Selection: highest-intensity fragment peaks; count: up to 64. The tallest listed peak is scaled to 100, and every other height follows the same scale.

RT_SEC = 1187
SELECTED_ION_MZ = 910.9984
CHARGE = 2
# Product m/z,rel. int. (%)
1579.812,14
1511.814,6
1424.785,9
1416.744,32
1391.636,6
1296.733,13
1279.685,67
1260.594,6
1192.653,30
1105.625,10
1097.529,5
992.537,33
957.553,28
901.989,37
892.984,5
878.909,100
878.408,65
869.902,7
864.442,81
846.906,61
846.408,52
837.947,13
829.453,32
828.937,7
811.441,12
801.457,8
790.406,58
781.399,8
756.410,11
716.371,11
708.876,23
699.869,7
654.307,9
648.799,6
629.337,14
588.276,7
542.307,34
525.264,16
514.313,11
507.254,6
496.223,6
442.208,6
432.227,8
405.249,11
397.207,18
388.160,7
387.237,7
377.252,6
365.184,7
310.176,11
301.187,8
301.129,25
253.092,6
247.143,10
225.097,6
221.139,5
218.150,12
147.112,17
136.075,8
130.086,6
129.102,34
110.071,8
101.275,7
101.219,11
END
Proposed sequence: KIYHSSIKPLEQSYK 0.99
Calculated monoisotopic mass: 1819.9832 Da; Mass error: -0.5 ppm; Bonds covered: 12 of 14; From protein: Sarcalumenin (SRL, Q86TD4); Residues: 62-76; Organism: Homo sapiens; Measured neutral mass: 1819.982 Da; Order not shown by the fragments: K1-I2, P9-L10
Peak annotations: 110.071 (Imm-H) | 129.102 (y1-H2O) | 130.086 (y1-NH3) | 136.075 (Imm-Y) | 147.112 (y1) | 225.097 (int(HS)) | 301.129 (int(YH)) | 310.176 (y2) | 377.252 (a3) | 387.237 (b3-H2O) | 388.160 (int(YHS)) | 397.207 (y3) | 405.249 (b3) | 507.254 (y4-H2O) | 514.313 (a4) | 525.264 (y4) | 542.307 (b4) | 629.337 (b5) | 654.307 (y5) | 699.869 (y12-H2O++) | 708.876 (y12++) | 716.371 (b6) | 756.410 (b13++) | 781.399 (y13-H2O++) | 790.406 (y13++) | 801.457 (a7) | 811.441 (b7-H2O) | 828.937 (b14-H2O++) | 829.453 (b7) | 837.947 (b14++) | 864.442 (y7) | 901.989 (parent-H2O++) | 957.553 (b8) | 992.537 (y8) | 1105.625 (y9) | 1192.653 (y10) | 1279.685 (y11) | 1296.733 (b11) | 1416.744 (y12) | 1424.785 (b12) | 1511.814 (b13) | 1579.812 (y13)

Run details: The sample under study is from Homo sapiens. Digest: trypsin. Acquisition: HCD on Q Exactive.